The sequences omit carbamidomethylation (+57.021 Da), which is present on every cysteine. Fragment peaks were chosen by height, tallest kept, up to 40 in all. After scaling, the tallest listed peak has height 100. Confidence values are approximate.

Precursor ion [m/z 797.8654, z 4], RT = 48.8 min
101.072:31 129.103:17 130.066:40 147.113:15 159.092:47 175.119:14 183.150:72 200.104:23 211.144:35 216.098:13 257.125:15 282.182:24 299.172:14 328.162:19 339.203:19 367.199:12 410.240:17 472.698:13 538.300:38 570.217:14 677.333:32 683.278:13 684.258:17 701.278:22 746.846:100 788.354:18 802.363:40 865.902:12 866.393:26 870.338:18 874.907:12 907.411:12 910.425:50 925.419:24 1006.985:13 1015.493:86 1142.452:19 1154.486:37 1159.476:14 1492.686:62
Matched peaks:
y1: 147.113
y3: 367.199
y7: 788.354
y8: 925.419
y11: 1154.486
y14: 1492.686
y14++: 746.846
y16++: 874.907
y17++: 910.425
y19++: 1015.493
y19+++: 677.333
b10: 1159.476
y1-H2O: 129.103
y8-H2O: 907.411
y15-NH3++: 802.363
y16-H2O++: 865.902
y16-NH3++: 866.393
y19-NH3++: 1006.985
b5-NH3: 570.217
b6-H2O: 683.278
b6-NH3: 684.258
b7-NH3: 870.338
b10-NH3: 1142.452
a1: 101.072
int. PI-CO: 183.150
int. AQ: 200.104
int. PI: 211.144
int. SQ: 216.098
int. QQ: 257.125
int. PIA: 282.182
int. LQG: 299.172
int. AQQ: 328.162
int. QPI: 339.203
int. QPIA: 410.240
int. PIAQQ: 538.300
immonium W: 159.092
Rank 1: QTN(deam)NQNWGSQPIAQQPLQGGDHSGNYGYK
Match confidence: 40%
Could also be: QTNN(deam)QNWGSQPIAQQPLQGGDHSGNYGYK - 30%; QTNNQ(deam)NWGSQPIAQQPLQGGDHSGNYGYK - 15%; another sequence or form - 15%
These differ only in where the modification sits.
Precursor neutral mass: 3187.432 Da

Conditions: The sample was sourced from Homo sapiens. Experimental condition: material: kidney tissue; method: LC-MS/MS, Q Exactive HF. Digestion enzyme: trypsin. Fragmentation used: HCD.